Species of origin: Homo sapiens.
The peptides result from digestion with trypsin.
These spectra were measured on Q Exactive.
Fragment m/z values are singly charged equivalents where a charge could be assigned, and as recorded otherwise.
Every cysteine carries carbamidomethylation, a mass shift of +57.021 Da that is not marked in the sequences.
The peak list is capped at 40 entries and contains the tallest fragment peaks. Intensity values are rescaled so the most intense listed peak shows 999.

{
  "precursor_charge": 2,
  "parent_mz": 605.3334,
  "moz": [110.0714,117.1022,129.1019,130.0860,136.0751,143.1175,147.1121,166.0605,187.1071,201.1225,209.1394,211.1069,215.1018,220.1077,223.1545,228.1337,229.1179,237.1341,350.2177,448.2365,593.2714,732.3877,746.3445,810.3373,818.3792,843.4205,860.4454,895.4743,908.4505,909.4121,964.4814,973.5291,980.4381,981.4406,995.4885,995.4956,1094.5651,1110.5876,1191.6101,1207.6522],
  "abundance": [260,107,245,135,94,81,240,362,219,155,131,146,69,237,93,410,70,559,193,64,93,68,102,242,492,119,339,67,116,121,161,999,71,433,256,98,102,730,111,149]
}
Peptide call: VHLQTQQEVK
Confidence in the match: 0.99
Chemical formula: C52H88N16O17; Calculated mass: 1208.6513 Da; Precursor error: +0.8 ppm; Explained intensity: 52%; Source protein: Mitochondrial dicarboxylate carrier (SLC25A10, Q9UBX3); Order not shown by the fragments: T5-E8
Labelled peaks:
973.53	y8
1110.59	y9
237.13	b2
860.45	y7
110.07	immonium H
129.10	y1-H2O
147.11	y1
350.22	b3
964.48	b8
201.12	internal EV-CO
211.11	internal EV-H2O
130.09	y1-NH3
209.14	a2
843.42	y7-NH3
229.12	internal EV
732.39	y6